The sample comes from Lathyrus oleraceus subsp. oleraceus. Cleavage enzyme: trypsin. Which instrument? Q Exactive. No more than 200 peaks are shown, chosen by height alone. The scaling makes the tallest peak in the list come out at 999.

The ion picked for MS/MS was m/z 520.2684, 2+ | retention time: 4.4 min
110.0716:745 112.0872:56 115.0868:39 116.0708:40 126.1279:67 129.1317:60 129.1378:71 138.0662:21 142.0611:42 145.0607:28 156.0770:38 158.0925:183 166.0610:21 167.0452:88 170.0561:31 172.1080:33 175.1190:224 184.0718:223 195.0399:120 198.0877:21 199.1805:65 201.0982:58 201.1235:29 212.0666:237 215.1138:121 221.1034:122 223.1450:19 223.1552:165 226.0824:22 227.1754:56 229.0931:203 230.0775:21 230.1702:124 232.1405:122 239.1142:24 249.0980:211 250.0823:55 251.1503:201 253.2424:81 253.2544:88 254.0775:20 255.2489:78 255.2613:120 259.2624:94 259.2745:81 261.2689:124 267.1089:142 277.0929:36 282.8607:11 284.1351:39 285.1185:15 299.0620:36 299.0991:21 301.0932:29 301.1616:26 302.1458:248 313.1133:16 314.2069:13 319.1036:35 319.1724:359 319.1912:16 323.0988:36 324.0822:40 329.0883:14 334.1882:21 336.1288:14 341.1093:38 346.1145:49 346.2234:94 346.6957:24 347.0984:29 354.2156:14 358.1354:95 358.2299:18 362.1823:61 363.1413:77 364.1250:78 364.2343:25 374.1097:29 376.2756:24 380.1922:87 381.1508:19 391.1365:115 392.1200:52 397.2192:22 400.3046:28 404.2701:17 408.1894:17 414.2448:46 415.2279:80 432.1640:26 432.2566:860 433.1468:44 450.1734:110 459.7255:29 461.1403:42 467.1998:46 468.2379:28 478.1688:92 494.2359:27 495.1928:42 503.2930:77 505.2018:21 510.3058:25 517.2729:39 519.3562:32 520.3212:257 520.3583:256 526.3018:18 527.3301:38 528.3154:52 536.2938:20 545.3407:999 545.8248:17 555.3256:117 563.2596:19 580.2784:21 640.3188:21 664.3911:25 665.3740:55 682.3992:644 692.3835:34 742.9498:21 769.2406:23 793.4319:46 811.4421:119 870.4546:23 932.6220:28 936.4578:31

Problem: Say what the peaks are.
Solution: y1 175.1190 | y2 232.1405 | y3 319.1724 | y4 432.2566 | y5 545.3407 | y6 682.3992 | y7 811.4421 | b2 229.0931 | b3 358.1354 | b4 495.1928 | y1-17 158.0925 | y2-17 215.1138 | y3-18 301.1616 | y3-17 302.1458 | y4-18 414.2448 | y4-17 415.2279 | y5-18 527.3301 | y5-17 528.3154 | y6-18 664.3911 | y6-17 665.3740 | y7-18 793.4319 | y7-18^2+ 397.2192 | b2-17 212.0666 | b3-17 341.1093 | b4-17 478.1688 | a2 201.0982 | a4 467.1998 | int SG 145.0607 | int LL-28 199.1805 | int LS 201.1235 | int HL-28 223.1552 | int LL 227.1754 | int EH-28 239.1142 | int EH-18 249.0980 | int HL 251.1503 | int EH 267.1089 | int LLS 314.2069 | int EHL-18 362.1823 | int NEH-18 363.1413 | int HLL 364.2343 | int EHL 380.1922 | int NEH 381.1508 | int NEHL 494.2359 | imm(H) 110.0716 | imm(R-17) 112.0872 | reporter 126.1279 | reporter 129.1317 | reporter 129.1378

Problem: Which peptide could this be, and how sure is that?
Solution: NNEHLLSGR
Conf.: 99%

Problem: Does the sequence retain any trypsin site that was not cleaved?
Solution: No.

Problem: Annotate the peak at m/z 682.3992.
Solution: The ion y6 gives the peak at m/z 682.3992; it corresponds to the last 6 residues (HLLSGR), charge 1+.

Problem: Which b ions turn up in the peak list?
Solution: b2, b3 and b4.

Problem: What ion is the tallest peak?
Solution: At m/z 545.3407 the ion is y5, which denotes the last 5 residues (LLSGR), charge 1+.